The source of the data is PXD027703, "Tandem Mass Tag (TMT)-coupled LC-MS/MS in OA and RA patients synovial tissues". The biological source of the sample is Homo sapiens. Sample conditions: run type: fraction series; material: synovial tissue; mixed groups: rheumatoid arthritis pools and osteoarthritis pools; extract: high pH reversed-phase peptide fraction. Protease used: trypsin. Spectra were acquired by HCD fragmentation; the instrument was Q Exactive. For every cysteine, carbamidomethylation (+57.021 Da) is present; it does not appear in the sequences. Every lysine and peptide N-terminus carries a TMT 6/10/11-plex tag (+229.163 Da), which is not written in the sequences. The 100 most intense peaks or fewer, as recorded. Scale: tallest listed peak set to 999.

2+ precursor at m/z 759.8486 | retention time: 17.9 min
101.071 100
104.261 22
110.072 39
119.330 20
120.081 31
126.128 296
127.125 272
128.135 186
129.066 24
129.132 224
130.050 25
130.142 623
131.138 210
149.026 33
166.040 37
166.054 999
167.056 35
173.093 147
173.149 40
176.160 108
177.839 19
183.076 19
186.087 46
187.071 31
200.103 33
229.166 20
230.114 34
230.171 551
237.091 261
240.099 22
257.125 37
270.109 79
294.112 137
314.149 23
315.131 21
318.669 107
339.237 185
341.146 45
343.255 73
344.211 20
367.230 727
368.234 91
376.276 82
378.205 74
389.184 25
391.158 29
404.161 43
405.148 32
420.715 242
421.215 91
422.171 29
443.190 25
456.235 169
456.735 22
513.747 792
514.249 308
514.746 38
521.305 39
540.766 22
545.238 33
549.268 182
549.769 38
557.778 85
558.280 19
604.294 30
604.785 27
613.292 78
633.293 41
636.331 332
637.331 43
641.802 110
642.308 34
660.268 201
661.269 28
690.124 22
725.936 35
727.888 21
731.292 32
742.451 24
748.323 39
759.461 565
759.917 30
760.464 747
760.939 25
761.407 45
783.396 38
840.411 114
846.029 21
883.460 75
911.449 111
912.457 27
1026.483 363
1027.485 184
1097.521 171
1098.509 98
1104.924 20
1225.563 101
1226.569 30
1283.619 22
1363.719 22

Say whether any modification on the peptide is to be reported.
Reportable modification: yes; oxidation on M13.

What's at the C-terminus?
Methionine, symbol M.

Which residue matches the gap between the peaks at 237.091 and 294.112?
The gap is 57.021, which matches glycine (G), residue mass 57.021.

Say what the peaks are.
166.054 y1 +M[Oxidation]
237.091 y2 +A
294.112 y3 +G
422.171 y4 +Q
367.230 b1 +H
521.305 b3 +PG
636.331 b4 +D
783.396 b5 +F
840.411 b6 +G
420.715 b6^2
911.449 b7 +A
456.235 b7^2
1026.483 b8 +D
513.747 b8^2
1097.521 b9 +A
549.268 b9^2
613.292 b10^2 +Q
641.802 b11^2 +G
173.093 y2-64
230.114 y3-64
404.161 y4-18
405.148 y4-17
604.294 b10-18^2
604.785 b10-17^2
633.293 b11-17^2
339.237 a1
883.460 a7
129.066 internal GA
186.087 internal QG
187.071 internal AD
200.103 internal AQ
257.125 internal AQG
270.109 internal PGD
315.131 internal DAQ
545.238 internal PGDFGA
101.071 immonium Q
110.072 immonium H
120.081 immonium F
230.171 whole tag
126.128 reporter ion
127.125 reporter ion
128.135 reporter ion
129.132 reporter ion
130.142 reporter ion
131.138 reporter ion
167.056 y1 iso1
368.234 b1 iso1
421.215 b6^2 iso1
456.735 b7^2 iso1
514.249 b8^2 iso1
514.746 b8^2 iso2
549.769 b9^2 iso1
637.331 b4 iso1
642.308 b11^2 iso1
912.457 b7 iso1
1027.485 b8 iso1

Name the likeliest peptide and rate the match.
HPGDFGADAQGAM[Oxidation] (prob. 0.99)

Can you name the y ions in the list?
y1, y2, y3 and y4.

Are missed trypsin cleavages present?
The peptide contains none.

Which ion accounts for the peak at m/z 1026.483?
Identity of m/z 1026.483: b8 - the first 8 residues (HPGDFGAD), charge 1+.